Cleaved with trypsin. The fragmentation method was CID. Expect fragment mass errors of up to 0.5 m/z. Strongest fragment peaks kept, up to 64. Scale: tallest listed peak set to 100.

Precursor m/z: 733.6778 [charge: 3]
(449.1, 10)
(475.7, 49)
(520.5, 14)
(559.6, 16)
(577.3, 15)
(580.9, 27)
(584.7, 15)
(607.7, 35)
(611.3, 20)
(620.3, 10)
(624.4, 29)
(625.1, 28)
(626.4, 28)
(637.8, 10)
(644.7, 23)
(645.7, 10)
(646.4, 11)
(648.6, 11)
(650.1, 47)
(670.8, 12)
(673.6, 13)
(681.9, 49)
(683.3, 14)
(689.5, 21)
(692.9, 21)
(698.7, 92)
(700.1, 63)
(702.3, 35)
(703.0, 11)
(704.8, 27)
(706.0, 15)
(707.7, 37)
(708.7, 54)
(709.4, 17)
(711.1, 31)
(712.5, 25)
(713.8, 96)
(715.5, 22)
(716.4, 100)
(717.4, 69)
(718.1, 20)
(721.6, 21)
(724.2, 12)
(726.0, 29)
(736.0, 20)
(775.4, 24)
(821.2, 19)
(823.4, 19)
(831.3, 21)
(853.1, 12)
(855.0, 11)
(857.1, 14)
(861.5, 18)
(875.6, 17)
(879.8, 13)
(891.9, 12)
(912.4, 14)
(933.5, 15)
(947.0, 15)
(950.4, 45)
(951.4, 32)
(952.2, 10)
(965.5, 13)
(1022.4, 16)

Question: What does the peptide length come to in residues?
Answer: Peptide length = 18 residues.

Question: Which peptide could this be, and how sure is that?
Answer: FEAC(+57.02)HHAVSPLPYLQNC(+57.02)R - high, 99%

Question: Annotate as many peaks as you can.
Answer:
  449.1 y3
  475.7 y7^2+
  520.5 b9^2+
  577.3 y4
  580.9 y9^2+
  624.4 y10^2+
  709.4 y12^2+
  950.4 y7
  951.4 y7 isotope

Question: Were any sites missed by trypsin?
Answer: No site was missed.

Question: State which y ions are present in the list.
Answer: y3, y4, y7, y9, y10 and y12.

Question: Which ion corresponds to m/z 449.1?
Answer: m/z 449.1 corresponds to y3, i.e. the last 3 residues (NCR), charge 1+.

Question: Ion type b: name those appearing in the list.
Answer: b9.